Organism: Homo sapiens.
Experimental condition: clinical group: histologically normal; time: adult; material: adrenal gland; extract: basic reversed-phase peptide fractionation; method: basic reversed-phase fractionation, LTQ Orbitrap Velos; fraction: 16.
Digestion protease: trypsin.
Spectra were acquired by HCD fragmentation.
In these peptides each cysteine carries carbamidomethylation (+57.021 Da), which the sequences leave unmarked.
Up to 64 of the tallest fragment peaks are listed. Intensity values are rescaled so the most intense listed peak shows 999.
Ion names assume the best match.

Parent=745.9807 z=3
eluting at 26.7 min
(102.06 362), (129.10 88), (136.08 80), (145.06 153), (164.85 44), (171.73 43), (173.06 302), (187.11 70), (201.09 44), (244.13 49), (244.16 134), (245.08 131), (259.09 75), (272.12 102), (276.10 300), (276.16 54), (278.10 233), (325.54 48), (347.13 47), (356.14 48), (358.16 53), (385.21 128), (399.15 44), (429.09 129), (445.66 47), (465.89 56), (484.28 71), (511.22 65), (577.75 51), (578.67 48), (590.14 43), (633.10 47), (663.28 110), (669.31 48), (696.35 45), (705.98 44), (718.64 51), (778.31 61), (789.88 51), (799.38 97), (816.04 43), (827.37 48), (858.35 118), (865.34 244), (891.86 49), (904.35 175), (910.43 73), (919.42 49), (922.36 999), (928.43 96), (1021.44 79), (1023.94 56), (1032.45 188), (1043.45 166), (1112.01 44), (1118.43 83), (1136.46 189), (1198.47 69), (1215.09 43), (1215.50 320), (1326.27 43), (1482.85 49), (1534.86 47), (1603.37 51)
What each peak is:
276.16,y2 +EK
663.28,y5 +EEE
778.31,y6 +D
865.34,y7 +S
922.36,y8 +G
1021.44,y9 +V
511.22,y9++
1136.46,y10 +D
1032.45,y18++
173.06,b1 +(+43.01)-E
858.35,b7
1215.50,b10 +IED
129.10,y1-H2O
904.35,y8-H2O
1118.43,y10-H2O
1023.94,y18-NH3++
1198.47,b10-NH3
145.06,a1
244.13,int DK
245.08,int ED
259.09,int EE
272.12,int DVG
358.16,int IED
102.06,immonium E
Assignment: (+43.01)-ESEDKPEIEDVGSDEEEEK
ID confidence: confident, 99%
Alternatives: nothing close
Elemental formula: C89H138N22O45
Mass error: +0.7 ppm
Bond coverage: 9 of 18
From protein: Heat shock protein HSP 90-alpha (HSP90AA1, P07900)
Protein positions: 251-269
Measured neutral mass: 2234.920 Da
Order not fixed by the main ion series: S2-E7, I8-E9, E18-K19